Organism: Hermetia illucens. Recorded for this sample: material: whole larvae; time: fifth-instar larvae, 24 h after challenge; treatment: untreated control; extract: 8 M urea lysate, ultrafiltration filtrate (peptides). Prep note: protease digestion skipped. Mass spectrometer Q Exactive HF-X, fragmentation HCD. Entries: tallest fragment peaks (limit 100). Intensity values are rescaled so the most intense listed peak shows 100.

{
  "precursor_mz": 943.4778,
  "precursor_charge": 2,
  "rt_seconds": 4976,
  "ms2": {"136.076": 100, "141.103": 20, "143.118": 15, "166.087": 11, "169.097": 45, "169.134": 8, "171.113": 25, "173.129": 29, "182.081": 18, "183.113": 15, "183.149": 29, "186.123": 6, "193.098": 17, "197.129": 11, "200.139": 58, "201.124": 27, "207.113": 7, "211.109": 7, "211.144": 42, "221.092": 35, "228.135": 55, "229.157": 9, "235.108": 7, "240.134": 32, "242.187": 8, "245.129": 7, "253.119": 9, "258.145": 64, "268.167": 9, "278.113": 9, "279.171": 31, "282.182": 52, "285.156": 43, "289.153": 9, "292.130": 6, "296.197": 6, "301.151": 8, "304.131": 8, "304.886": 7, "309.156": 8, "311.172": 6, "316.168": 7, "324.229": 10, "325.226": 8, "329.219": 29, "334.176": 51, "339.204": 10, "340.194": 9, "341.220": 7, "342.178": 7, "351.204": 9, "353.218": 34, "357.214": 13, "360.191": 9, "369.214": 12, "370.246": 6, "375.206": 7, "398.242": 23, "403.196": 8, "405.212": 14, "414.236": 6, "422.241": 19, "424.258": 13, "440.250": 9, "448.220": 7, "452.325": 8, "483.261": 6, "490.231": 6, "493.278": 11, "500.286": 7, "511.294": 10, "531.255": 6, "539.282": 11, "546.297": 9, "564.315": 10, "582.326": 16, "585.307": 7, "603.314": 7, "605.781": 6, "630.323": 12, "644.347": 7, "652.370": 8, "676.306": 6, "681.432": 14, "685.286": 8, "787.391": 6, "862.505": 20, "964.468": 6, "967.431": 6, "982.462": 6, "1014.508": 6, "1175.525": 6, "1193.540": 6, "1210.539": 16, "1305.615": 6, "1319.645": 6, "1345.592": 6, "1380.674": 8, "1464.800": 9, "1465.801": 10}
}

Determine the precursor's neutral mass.
The m/z less the proton mass (1.00728), all multiplied by 2, is 1884.941 Da.

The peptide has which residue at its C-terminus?
Phenylalanine, i.e. F.

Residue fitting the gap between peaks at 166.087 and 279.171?
The distance between the peaks is 113.084, which fits the residue mass of leucine or isoleucine (L/I), 113.084.

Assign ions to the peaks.
Imm-Y 136.076
y1 166.087
a2 173.129
b2-18 183.113
b2 201.124
b3-18 240.134
b3 258.145
y2 279.171
int(NLG) 285.156
int(GSF) 292.130
int(GVGS) 301.151
a4 329.219
b4-18 339.204
int(LNL) 341.220
int(NNL) 342.178
b4 357.214
y3-18 375.206
int(NLGL) 398.242
b5 414.236
b6-18 483.261
y5-17 546.297
b7-18 630.323
b10 982.462
b13-18 1305.615

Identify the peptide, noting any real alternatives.
SLGVGSFGNYNNLGLNLF
Reliability: very strong, 99%
Other possibilities: none found

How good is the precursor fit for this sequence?
The calculated m/z equals 943.4758; accordingly, the error equals +2.1 ppm.

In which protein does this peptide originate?
Uncharacterized protein (HERILL_LOCUS3987, A0A7R8YPZ6), residues 789 to 806.

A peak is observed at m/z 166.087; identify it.
The ion y1 gives the peak at m/z 166.087; it corresponds to the last residue (F), charge 1+.